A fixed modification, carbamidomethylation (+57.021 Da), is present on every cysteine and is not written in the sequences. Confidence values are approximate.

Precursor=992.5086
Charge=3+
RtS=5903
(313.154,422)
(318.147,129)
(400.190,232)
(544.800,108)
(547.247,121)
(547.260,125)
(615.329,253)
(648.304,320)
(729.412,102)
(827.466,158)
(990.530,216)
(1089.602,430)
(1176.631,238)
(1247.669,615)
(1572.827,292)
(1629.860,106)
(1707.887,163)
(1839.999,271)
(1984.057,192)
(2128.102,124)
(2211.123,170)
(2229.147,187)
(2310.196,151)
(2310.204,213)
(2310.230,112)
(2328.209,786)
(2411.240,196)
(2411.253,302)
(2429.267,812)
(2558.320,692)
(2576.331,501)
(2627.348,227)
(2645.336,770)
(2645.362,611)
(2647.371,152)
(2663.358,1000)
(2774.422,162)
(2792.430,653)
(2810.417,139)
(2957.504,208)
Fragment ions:
y2 +FF: 313.154
y3 +S: 400.190
y4 +F: 547.260
y5 +T: 648.304
b9: 827.466
b10 +Y: 990.530
b11 +V: 1089.602
b12 +S: 1176.631
b13 +A: 1247.669
b15²⁺ +PI: 729.412
b16 +D: 1572.827
b17 +G: 1629.860
b19 +PL: 1839.999
b21 +GS: 1984.057
b23 +GS: 2128.102
b24 +T: 2229.147
b25 +V: 2328.209
b26 +T: 2429.267
b27 +F: 2576.331
b28 +S: 2663.358
b29 +F: 2810.417
b13-H2O²⁺: 615.329
b24-H2O: 2211.123
b25-H2O: 2310.196
b26-H2O: 2411.240
b27-H2O: 2558.320
b28-H2O: 2645.336
b29-H2O: 2792.430
Hits:
1. LTKPAGSTAYVSAPIDGPLGSGSTVTFSFF (0.99)
Calculated mass: 2974.4964 Da
Explained intensity: 80%
From protein: Uncharacterized protein (A0A6M4B741)
Neutral mass: 2974.504 Da

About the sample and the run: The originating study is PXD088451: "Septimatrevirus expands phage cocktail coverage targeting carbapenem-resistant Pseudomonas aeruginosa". Proteins were subjected to digestion with trypsin. Measurements were performed with timsTOF HT as the instrument.